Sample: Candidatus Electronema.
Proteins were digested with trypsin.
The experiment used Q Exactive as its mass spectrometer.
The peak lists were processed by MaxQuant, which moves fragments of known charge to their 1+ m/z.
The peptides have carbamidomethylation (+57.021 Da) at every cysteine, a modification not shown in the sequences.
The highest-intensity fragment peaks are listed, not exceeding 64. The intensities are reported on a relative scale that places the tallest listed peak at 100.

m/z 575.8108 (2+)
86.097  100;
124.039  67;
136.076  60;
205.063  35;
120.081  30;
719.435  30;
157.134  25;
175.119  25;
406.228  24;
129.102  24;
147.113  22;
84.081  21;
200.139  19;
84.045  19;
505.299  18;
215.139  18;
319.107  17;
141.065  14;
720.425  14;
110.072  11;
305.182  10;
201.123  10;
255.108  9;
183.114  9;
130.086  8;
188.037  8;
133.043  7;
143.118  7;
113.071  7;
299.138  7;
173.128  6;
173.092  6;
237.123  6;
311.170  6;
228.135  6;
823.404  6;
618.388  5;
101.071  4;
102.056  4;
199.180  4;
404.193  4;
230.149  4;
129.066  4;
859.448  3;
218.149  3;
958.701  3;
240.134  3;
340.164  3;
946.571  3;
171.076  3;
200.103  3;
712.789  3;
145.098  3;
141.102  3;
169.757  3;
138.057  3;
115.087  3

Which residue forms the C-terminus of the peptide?
K, lysine.

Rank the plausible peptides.
GM(ox)NITIVTSAK, probability 99%

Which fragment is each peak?
147.113: y_1, 218.149: y_2, 305.182: y_3, 406.228: y_4, 505.299: y_5, 618.388: y_6, 719.435: y_7, 946.571: y_9, 205.063: b_2, 319.107: b_3, 129.102: y_1-H2O, 130.086: y_1-NH3, 200.139: y_2-H2O, 201.123: y_2-NH3, 141.065: b_2-CH4SO, 255.108: b_3-CH4SO, 84.081: imm K-NH3, 86.097: imm L/I